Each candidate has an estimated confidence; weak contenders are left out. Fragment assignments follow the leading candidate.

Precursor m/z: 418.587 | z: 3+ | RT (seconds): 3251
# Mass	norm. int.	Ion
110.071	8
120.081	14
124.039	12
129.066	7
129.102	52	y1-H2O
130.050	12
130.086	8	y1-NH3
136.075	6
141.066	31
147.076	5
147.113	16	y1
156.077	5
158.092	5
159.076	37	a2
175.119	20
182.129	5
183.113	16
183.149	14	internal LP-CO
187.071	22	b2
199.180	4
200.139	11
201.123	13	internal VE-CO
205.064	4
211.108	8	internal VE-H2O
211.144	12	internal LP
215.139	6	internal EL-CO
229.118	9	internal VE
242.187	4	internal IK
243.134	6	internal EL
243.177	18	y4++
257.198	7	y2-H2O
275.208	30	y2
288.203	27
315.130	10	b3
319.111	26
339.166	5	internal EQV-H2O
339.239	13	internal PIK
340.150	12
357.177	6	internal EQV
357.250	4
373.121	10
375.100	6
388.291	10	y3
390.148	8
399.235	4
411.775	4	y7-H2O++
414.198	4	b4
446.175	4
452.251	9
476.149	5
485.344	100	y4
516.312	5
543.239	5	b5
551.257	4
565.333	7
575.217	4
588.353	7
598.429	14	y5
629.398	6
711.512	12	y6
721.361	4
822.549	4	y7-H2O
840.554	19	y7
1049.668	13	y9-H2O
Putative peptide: GEQVELLPIKK [very strong, 99%]
Chemical formula: C57H100N14O17
Calculated mass: 1252.7391 Da
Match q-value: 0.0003
Measured neutral mass: 1252.739 Da
Stretches of unproven order: G1-E2

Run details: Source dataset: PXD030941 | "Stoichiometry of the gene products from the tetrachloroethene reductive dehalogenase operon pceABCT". Cleaved with trypsin. Instrument of acquisition: Orbitrap Exploris 480.